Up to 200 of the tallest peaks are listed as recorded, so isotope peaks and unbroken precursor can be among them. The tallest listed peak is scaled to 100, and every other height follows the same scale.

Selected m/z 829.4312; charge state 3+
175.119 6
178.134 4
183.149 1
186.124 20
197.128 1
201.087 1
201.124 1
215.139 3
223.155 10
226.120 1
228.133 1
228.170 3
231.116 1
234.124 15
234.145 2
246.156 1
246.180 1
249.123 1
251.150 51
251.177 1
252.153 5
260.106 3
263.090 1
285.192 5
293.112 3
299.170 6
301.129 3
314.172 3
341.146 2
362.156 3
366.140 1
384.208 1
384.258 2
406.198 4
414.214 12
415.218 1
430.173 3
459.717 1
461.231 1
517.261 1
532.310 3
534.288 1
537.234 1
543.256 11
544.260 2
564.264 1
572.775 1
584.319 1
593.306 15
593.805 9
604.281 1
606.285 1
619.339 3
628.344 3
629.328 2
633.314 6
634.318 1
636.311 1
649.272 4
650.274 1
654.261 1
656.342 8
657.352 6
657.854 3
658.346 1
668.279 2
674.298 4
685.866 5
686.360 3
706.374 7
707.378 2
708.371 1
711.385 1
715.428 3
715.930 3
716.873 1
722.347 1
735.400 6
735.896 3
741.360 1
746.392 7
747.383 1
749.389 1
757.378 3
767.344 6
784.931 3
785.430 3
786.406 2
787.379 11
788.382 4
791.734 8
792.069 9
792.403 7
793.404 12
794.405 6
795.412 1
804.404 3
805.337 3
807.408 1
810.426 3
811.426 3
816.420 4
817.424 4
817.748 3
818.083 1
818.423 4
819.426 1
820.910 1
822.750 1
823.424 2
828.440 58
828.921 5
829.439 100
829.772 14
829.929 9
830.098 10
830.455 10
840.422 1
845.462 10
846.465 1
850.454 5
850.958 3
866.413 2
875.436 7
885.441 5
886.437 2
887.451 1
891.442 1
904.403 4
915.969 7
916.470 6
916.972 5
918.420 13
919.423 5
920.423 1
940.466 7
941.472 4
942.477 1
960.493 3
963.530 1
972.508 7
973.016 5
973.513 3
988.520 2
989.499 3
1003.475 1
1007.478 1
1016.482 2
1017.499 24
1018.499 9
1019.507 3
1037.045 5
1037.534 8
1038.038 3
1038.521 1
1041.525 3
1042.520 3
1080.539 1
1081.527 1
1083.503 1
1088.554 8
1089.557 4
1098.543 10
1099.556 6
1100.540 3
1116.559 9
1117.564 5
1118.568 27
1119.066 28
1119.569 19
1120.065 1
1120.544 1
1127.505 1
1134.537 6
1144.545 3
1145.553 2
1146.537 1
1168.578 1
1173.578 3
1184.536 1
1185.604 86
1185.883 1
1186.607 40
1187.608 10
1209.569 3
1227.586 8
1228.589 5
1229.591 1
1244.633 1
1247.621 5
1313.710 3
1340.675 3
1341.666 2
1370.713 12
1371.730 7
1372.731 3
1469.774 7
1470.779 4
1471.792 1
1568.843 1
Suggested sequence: LHYEIMMVVGKPAGDVIC[Carbamidomethyl]QVAR
Certainty: 99%
Mods: carbamidomethylation on C18
Calculated monoisotopic mass: 2485.2644 Da
Precursor error: +3.0 ppm
Intensity explained: 56%
Bonds covered: 19 of 21
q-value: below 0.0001
Protein: UspA domain-containing protein (NEMVEDRAFT_v1g130660, A7ST34)
Taxon: Nematostella vectensis
Stretches of unproven order: C18-V20
Assignments: 175.119: y1, 246.156: y2, 633.314: y5, 746.392: y6, 845.462: y7, 960.493: y8, 1088.554: y10, 1185.604: y11, 593.306: y11 2+, 1313.710: y12, 1370.713: y13, 685.866: y13 2+, 1568.843: y15, 784.931: y15 2+, 850.454: y16 2+, 915.969: y17 2+, 972.508: y18 2+, 1037.045: y19 2+, 1118.568: y20 2+, 791.734: y21 3+, 251.150: b2, 414.214: b3, 543.256: b4, 656.342: b5, 787.379: b6, 918.420: b7, 459.717: b7 2+, 1017.499: b8, 1116.559: b9, 1173.578: b10, 1469.774: b13, 1168.578: y11-NH3, 1098.543: b9-H2O, 223.155: a2, 628.344: a5, 989.499: a8, 823.424: precursor-H2O 3+, 186.124: internal-GK, 226.120: internal-PAG, 228.133: internal-QV, 231.116: internal-MV, 263.090: internal-MM, 285.192: internal-VGK, 293.112: internal-YE, 299.170: internal-QVA, 301.129: internal-HY, 341.146: internal-PAGD, 362.156: internal-MMV, 384.258: internal-VVGK, 406.198: internal-YEI, 430.173: internal-HYE, 537.234: internal-YEIM, 252.153: b2 iso1, 415.218: b3 iso1, 544.260: b4 iso1, 593.805: y11 2+ iso1, 634.318: y5 iso1, 785.430: y15 2+ iso1, 788.382: b6 iso1, 792.069: y21 3+ iso1, 792.403: y21 3+ iso2, 846.465: y7 iso1, 850.958: y16 2+ iso1, 916.470: y17 2+ iso1, 916.972: y17 2+ iso2, 919.423: b7 iso1, 920.423: b7 iso2, 973.016: y18 2+ iso1, 973.513: y18 2+ iso2, 1018.499: b8 iso1, 1019.507: b8 iso2, 1089.557: y10 iso1, 1117.564: b9 iso1, 1119.066: y20 2+ iso1, 1119.569: y20 2+ iso2, 1120.065: y20 2+ iso3, 1186.607: y11 iso1, 1187.608: y11 iso2, 1470.779: b13 iso1, 1471.792: b13 iso2

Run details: Organism of origin: Nematostella vectensis. Peptides were produced with trypsin as the protease. The instrument in this experiment was Q Exactive; ions were fragmented by HCD.